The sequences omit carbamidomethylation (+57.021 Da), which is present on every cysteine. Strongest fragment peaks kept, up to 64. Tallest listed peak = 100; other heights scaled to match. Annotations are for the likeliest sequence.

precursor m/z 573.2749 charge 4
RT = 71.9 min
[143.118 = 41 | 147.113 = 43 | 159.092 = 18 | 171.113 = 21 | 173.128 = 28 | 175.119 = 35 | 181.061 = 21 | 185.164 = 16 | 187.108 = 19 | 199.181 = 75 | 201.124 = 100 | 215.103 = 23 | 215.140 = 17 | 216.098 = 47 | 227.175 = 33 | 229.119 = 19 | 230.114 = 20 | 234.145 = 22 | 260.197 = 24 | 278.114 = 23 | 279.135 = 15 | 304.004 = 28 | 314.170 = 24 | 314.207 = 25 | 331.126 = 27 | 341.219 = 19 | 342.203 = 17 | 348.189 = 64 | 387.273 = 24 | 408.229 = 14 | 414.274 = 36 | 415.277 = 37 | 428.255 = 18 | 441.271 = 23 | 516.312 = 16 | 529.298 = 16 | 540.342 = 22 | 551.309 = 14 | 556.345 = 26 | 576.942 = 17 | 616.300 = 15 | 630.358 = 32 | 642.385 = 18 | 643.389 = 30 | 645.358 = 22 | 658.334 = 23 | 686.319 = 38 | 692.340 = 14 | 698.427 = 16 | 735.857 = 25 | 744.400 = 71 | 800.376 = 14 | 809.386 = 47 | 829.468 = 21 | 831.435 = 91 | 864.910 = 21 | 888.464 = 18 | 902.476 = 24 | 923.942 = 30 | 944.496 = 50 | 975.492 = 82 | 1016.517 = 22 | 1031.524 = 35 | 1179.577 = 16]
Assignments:
147.11  y1
408.23  y3
686.32  y12^2+
735.86  y13^2+
809.39  y14^2+
923.94  y16^2+
616.30  y16^3+
692.34  y18^3+
216.10  b2
331.13  b3
800.38  y14-18^2+
864.91  y15-17^2+
Best match: SQDITQFVGHLSSEHTDFNK
ID confidence: high
Modifications: none
Chemical formula: C99H148N28O35
Monoisotopic mass: 2289.0662 Da
Matched intensity: 18%
Species: Bos taurus
Likely interfering peptide: AVSGWEEVLR, 2+, precursor 573.30. Ions: b2 171.11, y1 175.12, y3 387.27, y4 516.31, y5 645.36, y6 831.44, y7 888.46, y8 975.49

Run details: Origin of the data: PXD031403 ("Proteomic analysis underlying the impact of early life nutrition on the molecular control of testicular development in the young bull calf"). Sampled organism(s): Bos taurus. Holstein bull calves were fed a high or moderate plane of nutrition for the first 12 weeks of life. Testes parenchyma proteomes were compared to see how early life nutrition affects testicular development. Sample details: material: testes parenchyma. Digested with trypsin. Fragmentation: HCD; instrument: Q Exactive.